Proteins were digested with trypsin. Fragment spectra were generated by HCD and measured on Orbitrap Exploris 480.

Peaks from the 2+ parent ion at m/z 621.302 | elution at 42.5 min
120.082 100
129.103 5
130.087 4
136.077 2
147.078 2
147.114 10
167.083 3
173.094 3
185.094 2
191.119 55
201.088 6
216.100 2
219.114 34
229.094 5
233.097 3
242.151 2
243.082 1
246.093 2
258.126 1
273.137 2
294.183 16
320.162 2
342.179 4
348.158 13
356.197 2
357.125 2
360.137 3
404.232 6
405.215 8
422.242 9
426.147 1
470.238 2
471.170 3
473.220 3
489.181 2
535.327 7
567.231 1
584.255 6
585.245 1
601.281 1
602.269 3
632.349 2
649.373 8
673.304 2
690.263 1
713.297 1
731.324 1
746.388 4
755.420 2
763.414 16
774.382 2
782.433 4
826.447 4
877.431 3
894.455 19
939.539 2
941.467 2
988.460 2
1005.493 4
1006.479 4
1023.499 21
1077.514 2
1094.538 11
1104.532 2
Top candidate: FAEMNNLQFK
Posterior probability: 99%
Modified residues: none; Elemental formula: C56H84N14O16S; Matched intensity: 87%; Cleavages seen: 9 of 9; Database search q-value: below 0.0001
Annotation: 120.082 [immonium F], 129.103 [y1-H2O], 130.087 [y1-NH3], 147.114 [y1], 173.094 [AE-CO internal], 191.119 [a2], 201.088 [AE internal], 219.114 [b2], 229.094 [NN internal], 242.151 [LQ internal], 246.093 [MN internal], 294.183 [y2], 320.162 [a3], 342.179 [NNL internal], 348.158 [b3], 356.197 [NLQ internal], 360.137 [MNN internal], 404.232 [y3-H2O], 405.215 [y3-NH3], 422.242 [y3], 470.238 [NNLQ internal], 473.220 [MNNL internal], 489.181 [EMNN internal], 535.327 [y4], 632.349 [y5-NH3], 649.373 [y5], 690.263 [b6-NH3], 746.388 [y6-NH3], 763.414 [y6], 877.431 [y7-NH3], 894.455 [y7], 1005.493 [y8-H2O], 1006.479 [y8-NH3], 1023.499 [y8], 1077.514 [y9-NH3], 1094.538 [y9]